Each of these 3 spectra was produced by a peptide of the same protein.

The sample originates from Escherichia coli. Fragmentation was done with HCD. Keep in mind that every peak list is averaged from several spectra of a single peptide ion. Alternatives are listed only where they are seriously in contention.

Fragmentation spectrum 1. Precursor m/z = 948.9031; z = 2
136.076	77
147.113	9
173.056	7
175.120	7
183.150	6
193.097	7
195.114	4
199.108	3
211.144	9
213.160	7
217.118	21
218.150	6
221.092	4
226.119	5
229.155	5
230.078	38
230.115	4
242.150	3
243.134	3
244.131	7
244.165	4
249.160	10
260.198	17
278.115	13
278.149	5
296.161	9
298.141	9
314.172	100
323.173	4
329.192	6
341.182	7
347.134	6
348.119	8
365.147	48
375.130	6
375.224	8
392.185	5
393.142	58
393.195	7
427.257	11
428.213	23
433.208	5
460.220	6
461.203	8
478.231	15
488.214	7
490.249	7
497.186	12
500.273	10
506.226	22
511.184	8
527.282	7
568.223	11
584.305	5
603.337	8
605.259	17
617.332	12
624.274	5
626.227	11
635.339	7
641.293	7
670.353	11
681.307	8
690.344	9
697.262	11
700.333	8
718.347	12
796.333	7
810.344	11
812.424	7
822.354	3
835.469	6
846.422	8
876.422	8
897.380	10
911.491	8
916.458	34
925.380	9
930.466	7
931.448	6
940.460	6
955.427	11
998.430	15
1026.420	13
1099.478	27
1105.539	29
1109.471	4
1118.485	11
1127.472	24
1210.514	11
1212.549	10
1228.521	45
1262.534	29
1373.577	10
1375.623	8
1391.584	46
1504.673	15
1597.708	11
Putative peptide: DGGYLYTTTDIAC(+305.07)AK
Confidence: high
Not ruled out: n/a
Explained peaks: 136.076 is immonium Y; 147.113 is y1; 173.056 is b2; 218.150 is y2; 230.078 is b3; 278.115 is int GGY; 365.147 is a4; 375.130 is b4-H2O; 393.142 is b4; 478.231 is a5; 488.214 is b5-H2O; 506.226 is b5; 626.227 is y3; 697.262 is y4; 810.344 is y5; 925.380 is y6; 1026.420 is y7; 1109.471 is y8-H2O; 1127.472 is y8; 1210.514 is y9-H2O; 1228.521 is y9; 1373.577 is y10-H2O; 1391.584 is y10; 1504.673 is y11

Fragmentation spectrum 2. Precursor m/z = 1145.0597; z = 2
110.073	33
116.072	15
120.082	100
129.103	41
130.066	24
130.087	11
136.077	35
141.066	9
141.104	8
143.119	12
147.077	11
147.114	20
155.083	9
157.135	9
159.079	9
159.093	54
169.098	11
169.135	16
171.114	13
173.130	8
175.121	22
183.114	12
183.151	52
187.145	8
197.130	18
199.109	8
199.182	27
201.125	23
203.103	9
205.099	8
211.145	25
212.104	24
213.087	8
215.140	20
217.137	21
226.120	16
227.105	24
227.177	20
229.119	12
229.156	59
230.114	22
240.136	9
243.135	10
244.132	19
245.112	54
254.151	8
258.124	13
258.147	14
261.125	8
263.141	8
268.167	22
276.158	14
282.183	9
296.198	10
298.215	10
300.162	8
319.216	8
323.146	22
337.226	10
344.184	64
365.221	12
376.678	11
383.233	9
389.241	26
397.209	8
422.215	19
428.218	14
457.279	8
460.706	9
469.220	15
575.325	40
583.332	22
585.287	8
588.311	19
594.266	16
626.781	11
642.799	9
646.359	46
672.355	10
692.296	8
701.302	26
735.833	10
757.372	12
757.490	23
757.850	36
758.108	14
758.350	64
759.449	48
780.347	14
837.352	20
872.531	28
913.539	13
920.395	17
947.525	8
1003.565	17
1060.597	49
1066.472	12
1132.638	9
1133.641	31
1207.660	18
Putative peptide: ANHVGDWGTQFGM(+15.99)LIAWLEK
Confidence: fairly high
Not ruled out: ANHVGDW(+15.99)GTQFGMLIAWLEK - very low
Same sequence; the site is what is uncertain.
Explained peaks for the leading candidate: 110.073 is immonium H; 120.082 is immonium F; 129.103 is y1-H2O; 130.087 is y1-NH3; 147.114 is y1; 159.093 is immonium W; 258.147 is y2-H2O; 276.158 is y2; 298.215 is int LIA; 323.146 is b3; 389.241 is y3; 422.215 is b4; 575.325 is y4; 594.266 is b6; 626.781 is b12-H2O++; 646.359 is y5; 759.449 is y6; 780.347 is b7; 837.352 is b8; 872.531 is y7; 920.395 is b9-H2O; 1066.472 is b10

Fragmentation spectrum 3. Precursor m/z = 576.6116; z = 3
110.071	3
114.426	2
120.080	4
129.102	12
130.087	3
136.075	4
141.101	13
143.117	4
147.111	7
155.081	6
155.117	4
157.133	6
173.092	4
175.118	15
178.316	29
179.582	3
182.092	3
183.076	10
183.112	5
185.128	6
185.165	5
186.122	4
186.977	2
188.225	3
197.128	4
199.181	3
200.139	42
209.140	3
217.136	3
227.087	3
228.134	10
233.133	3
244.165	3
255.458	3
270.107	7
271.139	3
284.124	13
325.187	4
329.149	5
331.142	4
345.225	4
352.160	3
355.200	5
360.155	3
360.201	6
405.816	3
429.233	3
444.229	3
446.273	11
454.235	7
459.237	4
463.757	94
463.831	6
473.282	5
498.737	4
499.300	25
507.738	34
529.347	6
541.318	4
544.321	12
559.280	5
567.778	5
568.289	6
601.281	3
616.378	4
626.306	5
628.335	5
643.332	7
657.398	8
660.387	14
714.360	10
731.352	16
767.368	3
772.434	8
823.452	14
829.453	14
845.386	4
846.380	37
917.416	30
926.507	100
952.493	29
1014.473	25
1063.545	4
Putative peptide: QAMIAAGAPADCEPQVR
Confidence: high
Not ruled out: n/a
Explained peaks: 175.118 is y1; 182.092 is b2-H2O; 183.076 is b2-NH3; 271.139 is int AAGA; 284.124 is int PAD; 325.187 is int PQV; 331.142 is b3; 444.229 is b4; 454.235 is int EPQV; 498.737 is y9-H2O++; 499.300 is y4; 507.738 is y9++; 568.289 is b6-H2O; 628.335 is y5; 643.332 is b7; 714.360 is b8; 731.352 is y6; 846.380 is y7; 917.416 is y8; 1014.473 is y9

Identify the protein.
Arginine--tRNA ligase (argS, P11875).

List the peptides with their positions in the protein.
QAMIAAGAPADCEPQVR (13-29), ANHVGDWGTQFGMLIAWLEK (156-175), DGGYLYTTTDIACAK (308-322).

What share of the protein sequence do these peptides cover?
The sequence coverage is 52 of 577 residues, equal to 9%.